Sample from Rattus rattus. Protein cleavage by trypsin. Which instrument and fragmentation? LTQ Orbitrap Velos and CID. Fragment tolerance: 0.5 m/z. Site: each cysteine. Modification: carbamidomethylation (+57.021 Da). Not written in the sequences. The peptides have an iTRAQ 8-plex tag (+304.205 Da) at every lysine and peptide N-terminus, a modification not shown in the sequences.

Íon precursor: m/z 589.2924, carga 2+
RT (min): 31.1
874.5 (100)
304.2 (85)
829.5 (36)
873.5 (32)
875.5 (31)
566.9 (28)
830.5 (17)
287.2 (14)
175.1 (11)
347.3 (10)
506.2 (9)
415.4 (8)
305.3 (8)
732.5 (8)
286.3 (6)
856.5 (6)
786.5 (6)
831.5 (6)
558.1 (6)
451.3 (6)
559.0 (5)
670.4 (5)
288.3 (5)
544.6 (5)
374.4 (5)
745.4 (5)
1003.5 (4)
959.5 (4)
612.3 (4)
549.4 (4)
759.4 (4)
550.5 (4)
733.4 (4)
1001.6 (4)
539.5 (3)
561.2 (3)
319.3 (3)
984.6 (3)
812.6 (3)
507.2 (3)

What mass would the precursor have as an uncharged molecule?
Applying (m/z − 1.00728) × 2 yields 1176.570 Da.

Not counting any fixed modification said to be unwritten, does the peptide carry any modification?
The answer is no.

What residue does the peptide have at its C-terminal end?
Arginine (R)

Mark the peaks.
mz,ion
874.5,b_5
304.2,y_2
875.5,b_5 iso1
287.2,y_2-NH3
175.1,y_1
286.3,y_2-H2O
856.5,b_5-H2O
786.5,y_6
1003.5,b_6
612.3,b_3
549.4,y_4-NH3
759.4,b_4

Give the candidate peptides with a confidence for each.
{"SGYFDER": "99%"}

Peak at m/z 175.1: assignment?
The ion y_1 accounts for m/z 175.1: the last residue (R), charge 1+.

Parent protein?
Creatine kinase U-type, mitochondrial (Ckmt1, P25809, Rattus norvegicus), residues 152 to 158.

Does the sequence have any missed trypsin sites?
None.